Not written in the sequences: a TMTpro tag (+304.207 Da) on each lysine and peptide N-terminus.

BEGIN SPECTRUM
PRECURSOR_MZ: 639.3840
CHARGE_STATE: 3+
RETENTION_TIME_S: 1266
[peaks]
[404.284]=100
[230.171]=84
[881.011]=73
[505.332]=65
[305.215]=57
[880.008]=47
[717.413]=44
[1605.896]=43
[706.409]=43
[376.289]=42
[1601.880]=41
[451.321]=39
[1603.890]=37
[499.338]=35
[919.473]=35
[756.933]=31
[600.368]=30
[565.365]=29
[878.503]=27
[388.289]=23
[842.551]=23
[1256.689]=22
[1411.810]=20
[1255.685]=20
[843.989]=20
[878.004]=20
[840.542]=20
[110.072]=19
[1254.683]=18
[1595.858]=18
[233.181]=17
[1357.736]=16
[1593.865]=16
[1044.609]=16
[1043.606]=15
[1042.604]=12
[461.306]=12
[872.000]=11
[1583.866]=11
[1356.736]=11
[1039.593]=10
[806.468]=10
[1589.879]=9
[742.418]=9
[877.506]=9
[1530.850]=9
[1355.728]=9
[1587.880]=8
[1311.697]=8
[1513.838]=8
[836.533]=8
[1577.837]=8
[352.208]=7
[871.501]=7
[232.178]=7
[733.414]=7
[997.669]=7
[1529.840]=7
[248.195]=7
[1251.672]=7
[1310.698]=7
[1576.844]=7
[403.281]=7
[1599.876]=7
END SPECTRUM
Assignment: VTPDSDKNK - 0.99
Mods: only the fixed ones
Monoisotopic mass: 1915.1196 Da
Stretches of unproven order: P3-D4, S5-D6
What each peak is:
305.215  cleaved tag
376.289  a1
404.284  b1
451.321  y1
499.338  y3(2+)
505.332  b2
565.365  y2
600.368  y5(2+)
706.409  y7(2+)
717.413  b4
733.414  b8(2+)
756.933  y8(2+)
919.473  b6
997.669  y3
1411.810  y7

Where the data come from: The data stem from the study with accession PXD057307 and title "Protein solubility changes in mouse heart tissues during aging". The analysed material came from Mus musculus. Tissue fractions run on short SDS gels, in-gel trypsin digestion, 18-plex TMT labeling, pooled, basic pH reverse phase fractionation, nano C18 90 min gradient, Q Exactive HF data-dependent acquisition with HCD. The sample: material: heart tissue; fraction: 40. The peptides result from digestion with trypsin. For these measurements the instrument was Q Exactive HF and fragmentation was done by HCD.